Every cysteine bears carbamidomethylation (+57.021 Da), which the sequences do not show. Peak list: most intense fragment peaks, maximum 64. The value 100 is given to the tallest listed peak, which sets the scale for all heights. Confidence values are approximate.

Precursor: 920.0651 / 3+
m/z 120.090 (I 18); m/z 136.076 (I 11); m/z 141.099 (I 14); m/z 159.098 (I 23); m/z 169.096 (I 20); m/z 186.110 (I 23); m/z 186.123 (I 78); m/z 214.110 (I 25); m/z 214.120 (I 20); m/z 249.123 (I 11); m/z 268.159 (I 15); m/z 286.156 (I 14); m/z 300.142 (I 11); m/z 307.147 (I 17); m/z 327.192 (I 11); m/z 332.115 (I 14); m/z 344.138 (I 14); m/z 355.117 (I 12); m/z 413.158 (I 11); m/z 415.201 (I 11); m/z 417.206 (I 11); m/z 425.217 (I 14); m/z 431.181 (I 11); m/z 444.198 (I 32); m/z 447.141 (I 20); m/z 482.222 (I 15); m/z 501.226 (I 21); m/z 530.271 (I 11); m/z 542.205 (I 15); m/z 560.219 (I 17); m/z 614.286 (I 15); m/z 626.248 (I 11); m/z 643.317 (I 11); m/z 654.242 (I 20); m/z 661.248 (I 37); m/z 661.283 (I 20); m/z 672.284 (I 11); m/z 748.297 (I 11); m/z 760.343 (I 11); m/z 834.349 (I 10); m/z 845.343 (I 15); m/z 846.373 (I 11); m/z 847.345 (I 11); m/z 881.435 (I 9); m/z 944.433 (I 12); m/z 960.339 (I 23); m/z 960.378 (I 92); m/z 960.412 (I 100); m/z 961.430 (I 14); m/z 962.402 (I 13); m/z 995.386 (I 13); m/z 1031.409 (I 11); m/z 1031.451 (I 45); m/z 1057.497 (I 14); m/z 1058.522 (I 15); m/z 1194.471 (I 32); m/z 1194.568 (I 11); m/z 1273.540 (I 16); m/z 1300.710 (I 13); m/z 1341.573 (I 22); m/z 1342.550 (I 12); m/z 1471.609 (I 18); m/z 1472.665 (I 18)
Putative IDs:
1. NVLDSEDVWMVEFYAPW(+15.99)CGHCK - toss-up, 45%
2. NVLDSEDVWMVEFYAP(+15.99)WCGHCK - toss-up, 45%
Same sequence; the site is what is uncertain.
From protein: Protein disulfide-isomerase A6 (PDIA6, Q15084)
Protein positions: 173-194
Neutral mass: 2757.173 Da
Matched peaks for the leading candidate:
ion	m/z
Imm-Y	136.076
a2	186.123
b2	214.120
y2	307.147
int(CGH)	355.117
y3	444.198
y4	501.226
int(PW(+15.99)CGH)	654.242
y5	661.248
y7	960.378
y8	1031.409
y9	1194.471
y10	1341.573

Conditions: Sample origin: Homo sapiens. Sample conditions: material: induced pluripotent stem cells; strain: 32R1-P32. Digestion: trypsin. The mass spectrometer was TripleTOF 5600.